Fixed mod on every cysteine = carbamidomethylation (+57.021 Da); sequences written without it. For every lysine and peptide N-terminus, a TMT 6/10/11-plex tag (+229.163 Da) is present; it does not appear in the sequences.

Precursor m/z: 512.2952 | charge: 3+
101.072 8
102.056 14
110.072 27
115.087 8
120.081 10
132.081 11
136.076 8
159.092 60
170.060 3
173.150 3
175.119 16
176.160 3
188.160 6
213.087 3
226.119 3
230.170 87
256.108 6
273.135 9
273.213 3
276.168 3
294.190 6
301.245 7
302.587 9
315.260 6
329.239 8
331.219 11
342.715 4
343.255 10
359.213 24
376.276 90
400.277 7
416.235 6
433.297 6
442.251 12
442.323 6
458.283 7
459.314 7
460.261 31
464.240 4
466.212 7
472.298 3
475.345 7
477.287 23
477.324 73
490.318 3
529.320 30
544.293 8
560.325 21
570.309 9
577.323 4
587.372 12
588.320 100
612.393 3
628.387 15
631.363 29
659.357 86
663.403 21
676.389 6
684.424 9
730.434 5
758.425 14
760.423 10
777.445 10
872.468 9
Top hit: ETQAVNWTK, 0.99
Mods: only the fixed ones; Formula: C63[13C]8H113N15[15N]2O20; Calculated monoisotopic mass: 1533.8557 Da; Bond coverage: 8 of 8; Protein match: Titin (Ttn, A2ASS6); Location: 21317-21325
Peak annotations:
- 101.072: imm(Q)
- 102.056: imm(E)
- 159.092: imm(W)
- 230.170: cleaved tag
- 331.219: a1
- 359.213: b1
- 376.276: y1
- 442.251: b2-H2O
- 459.314: y2-H2O
- 460.261: b2
- 477.324: y2
- 560.325: a3
- 570.309: b3-H2O
- 588.320: b3
- 631.363: a4
- 659.357: b4
- 663.403: y3
- 730.434: a5
- 758.425: b5
- 760.423: y4-NH3
- 777.445: y4
- 872.468: b6

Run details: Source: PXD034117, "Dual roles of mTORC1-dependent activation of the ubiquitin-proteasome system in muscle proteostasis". Taxon: Mus musculus. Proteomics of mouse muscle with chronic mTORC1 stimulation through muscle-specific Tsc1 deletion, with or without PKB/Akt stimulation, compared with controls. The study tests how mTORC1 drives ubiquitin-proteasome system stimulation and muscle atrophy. Experimental condition: material: skeletal muscle. The protein sample was treated with trypsin for digestion. Spectrometer: Q Exactive HF.